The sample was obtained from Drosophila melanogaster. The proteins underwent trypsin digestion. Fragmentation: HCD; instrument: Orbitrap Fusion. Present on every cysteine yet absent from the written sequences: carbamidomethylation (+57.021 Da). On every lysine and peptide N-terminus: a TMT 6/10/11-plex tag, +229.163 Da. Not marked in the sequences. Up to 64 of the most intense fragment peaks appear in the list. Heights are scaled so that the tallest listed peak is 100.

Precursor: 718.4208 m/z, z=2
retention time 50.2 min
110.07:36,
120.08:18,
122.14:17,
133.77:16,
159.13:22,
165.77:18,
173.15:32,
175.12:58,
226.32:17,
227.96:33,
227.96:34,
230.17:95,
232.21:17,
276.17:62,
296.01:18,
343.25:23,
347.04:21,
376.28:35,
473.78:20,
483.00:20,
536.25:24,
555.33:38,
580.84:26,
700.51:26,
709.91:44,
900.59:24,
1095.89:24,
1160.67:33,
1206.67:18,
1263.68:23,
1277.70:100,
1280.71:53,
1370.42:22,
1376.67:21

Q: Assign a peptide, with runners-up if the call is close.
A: LKAEMETR, probability 0.98

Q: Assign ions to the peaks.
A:
| m/z | ion |
|---|---|
| 175.12 | y1 |
| 276.17 | y2 |
| 536.25 | y4 |
| 343.25 | b1 |
| 700.51 | b2 |
| 900.59 | b4 |
| 1160.67 | b6 |
| 580.84 | b6++ |
| 709.91 | precursor-NH3++ |
| 230.17 | tag ion |

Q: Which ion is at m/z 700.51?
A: The ion observed at m/z 700.51 is b2. It represents the first 2 residues (LK), charge 1+.

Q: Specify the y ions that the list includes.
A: y1, y2 and y4.

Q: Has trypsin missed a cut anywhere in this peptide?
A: The enzyme failed to cut after K2, giving a count of 1.

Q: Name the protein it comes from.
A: Myosin heavy chain 95F (jar, Q01989), residues 955 to 962.